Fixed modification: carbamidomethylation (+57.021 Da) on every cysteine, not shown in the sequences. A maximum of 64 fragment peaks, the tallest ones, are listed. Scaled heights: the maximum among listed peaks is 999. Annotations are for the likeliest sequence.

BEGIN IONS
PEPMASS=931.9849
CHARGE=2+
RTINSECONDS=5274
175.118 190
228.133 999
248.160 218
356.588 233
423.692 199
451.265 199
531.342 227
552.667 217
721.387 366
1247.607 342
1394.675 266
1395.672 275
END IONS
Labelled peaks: 228.133 b(2), 248.160 y(2), 451.265 b(5)-H2O, 531.342 y(5), 1247.607 y(12), 1394.675 y(13), 1395.672 y(13)+i
Proposed peptide: VQIGAFSSQNNADALVTK
Estimated probability: 0.90
Modified residues: none
Theoretical neutral mass: 1861.9534 Da
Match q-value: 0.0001
From protein: N-acetylmuramoyl-L-alanine amidase (BATR1942_06515, A0ABM5LWM4)
Residues the ladder does not order: V1-Q2, I3-A5, S7-D13, A14-V16, T17-K18

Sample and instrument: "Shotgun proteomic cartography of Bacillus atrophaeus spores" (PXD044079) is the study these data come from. Sample from Bacillus atrophaeus ATCC 9372. Proteins were cut into peptides with trypsin. Tandem mass spectra were obtained on Q Exactive HF.